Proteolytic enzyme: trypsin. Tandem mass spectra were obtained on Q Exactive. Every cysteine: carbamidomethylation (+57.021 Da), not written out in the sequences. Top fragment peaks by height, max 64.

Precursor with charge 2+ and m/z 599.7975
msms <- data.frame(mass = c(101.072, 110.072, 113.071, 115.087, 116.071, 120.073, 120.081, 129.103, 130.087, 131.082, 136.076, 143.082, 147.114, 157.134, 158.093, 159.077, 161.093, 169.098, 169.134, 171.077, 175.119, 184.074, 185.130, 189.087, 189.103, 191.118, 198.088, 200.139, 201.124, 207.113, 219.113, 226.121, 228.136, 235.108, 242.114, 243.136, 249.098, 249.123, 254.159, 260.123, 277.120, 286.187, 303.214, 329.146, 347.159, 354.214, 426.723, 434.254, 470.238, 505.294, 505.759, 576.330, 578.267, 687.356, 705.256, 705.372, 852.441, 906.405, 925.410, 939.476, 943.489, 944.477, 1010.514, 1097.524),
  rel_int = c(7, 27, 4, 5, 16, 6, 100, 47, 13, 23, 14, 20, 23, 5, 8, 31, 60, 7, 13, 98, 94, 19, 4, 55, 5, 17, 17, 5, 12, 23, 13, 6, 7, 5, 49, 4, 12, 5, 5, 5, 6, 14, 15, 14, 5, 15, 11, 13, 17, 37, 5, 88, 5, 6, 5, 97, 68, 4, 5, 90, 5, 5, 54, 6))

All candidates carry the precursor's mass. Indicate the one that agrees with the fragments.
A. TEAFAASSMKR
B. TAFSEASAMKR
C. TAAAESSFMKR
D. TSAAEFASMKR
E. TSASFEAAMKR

TSASFEAAMKR (E). How many b and y ions match? 4 for A, 5 for B, 4 for C, 10 for D and 15 for E.

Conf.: 0.99
Peak identities: imm(F) 120.081; b2-H2O 171.077; y6 705.372; y1 175.119; y8 939.476; y5 576.330; y7 852.441; a2 161.093; b2 189.087; y9 1010.514; b3-H2O 242.114; y4 505.294; int(SA) 159.077; int(SA-CO) 131.082; int(SF-CO) 207.113; int(AA) 143.082; y8(2+) 470.238; y2 303.214; y2-NH3 286.187; b4-H2O 329.146; y3 434.254; y7(2+) 426.723; y1-NH3 158.093; y6-H2O 687.356; int(FE) 277.120; b4 347.159; int(SF) 235.108; b3 260.123; int(AA-CO) 115.087; int(FE-CO) 249.123; y9(2+) 505.759